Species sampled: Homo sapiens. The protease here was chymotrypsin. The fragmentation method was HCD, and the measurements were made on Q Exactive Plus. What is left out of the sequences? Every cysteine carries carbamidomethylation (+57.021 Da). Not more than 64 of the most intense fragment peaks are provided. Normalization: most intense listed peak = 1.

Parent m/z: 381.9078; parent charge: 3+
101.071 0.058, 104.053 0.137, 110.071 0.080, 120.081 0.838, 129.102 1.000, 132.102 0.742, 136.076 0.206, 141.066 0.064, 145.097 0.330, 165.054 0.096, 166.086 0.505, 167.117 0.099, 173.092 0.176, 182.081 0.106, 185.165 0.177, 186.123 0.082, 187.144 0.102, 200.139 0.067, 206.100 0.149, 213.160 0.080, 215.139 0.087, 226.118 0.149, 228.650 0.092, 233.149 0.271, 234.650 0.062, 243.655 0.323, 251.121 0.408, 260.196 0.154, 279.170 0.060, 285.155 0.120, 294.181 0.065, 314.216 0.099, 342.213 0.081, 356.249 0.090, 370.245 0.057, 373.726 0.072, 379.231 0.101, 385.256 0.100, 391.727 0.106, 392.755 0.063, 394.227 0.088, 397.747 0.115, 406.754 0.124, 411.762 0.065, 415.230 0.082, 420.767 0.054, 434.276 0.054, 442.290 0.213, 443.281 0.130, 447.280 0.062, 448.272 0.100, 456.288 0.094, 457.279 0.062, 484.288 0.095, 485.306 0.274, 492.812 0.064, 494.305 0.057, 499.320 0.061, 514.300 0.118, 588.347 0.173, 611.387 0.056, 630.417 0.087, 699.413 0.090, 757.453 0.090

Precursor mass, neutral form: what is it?
The m/z less the proton mass (1.00728), all multiplied by 3, is 1142.702 Da.

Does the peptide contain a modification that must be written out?
Modifications to report: none.

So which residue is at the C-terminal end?
Leucine or isoleucine (L/I).

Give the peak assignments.
y1 +L	132.102
y2 +T	233.149
y6	630.417
b2 +TA	173.092
b5 +KGG	415.230
b6 +V	514.300
b8 +GK	699.413
b9^2 +L	406.754
b10^2 +V	456.288
y2-H2O	215.139
b9-H2O^2	397.747
b10-H2O^2	447.280
a2	145.097
int. KGGV	342.213

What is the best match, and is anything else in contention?
TAKGGVGKLVTL
Certainty: 99%

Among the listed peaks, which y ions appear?
y1, y2 and y6.

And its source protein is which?
SURP and G-patch domain-containing protein 2 (SUGP2, Q8IX01), residues 236 to 247.